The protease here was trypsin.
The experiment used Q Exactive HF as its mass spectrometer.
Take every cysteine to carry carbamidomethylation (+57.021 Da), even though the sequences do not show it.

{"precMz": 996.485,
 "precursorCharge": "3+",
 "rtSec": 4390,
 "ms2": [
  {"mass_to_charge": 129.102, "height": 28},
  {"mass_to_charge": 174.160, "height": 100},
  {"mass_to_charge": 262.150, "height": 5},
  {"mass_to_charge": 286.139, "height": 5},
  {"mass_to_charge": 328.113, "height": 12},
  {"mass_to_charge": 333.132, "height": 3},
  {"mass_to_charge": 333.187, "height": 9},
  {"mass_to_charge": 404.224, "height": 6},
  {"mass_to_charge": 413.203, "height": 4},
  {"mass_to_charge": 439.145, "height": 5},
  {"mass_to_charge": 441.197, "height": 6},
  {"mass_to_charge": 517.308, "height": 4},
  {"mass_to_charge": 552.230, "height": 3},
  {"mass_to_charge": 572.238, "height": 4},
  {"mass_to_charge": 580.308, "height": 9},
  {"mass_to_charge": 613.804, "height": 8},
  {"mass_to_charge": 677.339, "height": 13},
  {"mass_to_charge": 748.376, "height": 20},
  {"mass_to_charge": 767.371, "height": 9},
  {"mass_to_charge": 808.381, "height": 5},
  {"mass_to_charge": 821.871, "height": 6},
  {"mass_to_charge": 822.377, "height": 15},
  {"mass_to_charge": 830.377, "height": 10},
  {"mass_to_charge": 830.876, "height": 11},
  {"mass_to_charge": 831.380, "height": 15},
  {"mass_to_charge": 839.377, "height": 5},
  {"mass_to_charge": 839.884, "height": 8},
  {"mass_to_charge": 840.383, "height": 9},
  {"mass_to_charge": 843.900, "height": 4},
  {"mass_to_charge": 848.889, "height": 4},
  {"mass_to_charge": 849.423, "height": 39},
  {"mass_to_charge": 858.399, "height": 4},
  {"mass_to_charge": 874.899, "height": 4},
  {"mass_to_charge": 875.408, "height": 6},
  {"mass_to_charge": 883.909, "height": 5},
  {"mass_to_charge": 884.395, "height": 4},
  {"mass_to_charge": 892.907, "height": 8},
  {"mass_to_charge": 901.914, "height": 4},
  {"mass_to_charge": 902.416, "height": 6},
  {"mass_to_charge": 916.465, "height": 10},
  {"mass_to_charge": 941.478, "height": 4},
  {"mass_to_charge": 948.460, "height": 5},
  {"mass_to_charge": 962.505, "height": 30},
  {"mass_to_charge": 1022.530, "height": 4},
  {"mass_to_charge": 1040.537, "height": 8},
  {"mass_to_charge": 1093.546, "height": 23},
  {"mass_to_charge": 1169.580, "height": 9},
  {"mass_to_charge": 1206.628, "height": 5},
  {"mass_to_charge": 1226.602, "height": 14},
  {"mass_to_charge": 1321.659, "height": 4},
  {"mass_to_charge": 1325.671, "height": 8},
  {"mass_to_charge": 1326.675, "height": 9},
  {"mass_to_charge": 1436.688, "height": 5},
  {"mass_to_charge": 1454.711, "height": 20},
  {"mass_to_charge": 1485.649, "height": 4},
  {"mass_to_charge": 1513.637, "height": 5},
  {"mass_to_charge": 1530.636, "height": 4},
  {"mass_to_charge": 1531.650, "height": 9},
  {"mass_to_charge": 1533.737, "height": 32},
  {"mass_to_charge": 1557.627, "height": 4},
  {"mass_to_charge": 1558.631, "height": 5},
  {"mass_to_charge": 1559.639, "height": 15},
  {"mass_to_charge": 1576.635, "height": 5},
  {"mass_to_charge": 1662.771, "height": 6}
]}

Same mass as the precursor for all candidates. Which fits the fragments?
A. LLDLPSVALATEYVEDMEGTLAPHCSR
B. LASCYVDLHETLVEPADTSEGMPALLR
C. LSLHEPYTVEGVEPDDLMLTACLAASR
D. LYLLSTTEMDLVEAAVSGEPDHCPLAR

Best fit: C
Number of matched b and y ions: 2 for A, 0 for B, 23 for C and 0 for D.

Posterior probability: 0.99
Marked peaks: 262.150 (y2) | 333.187 (y3) | 404.224 (y4) | 517.308 (y5) | 677.339 (y6) | 748.376 (y7) | 849.423 (y8) | 962.505 (y9) | 1093.546 (y10) | 1206.628 (y11) | 1321.659 (y12) | 1436.688 (y13) | 1533.737 (y14) | 767.371 (y14++) | 1662.771 (y15) | 580.308 (b5) | 941.478 (b8) | 1040.537 (b9) | 1169.580 (b10) | 1226.602 (b11) | 613.804 (b11++) | 1325.671 (b12) | 1454.711 (b13) | 1022.530 (b9-H2O) | 286.139 (internal VEG) | 328.113 (internal PDD) | 441.197 (internal VEPD) | 572.238 (internal PDDLM) | 1326.675 (b12 isotope)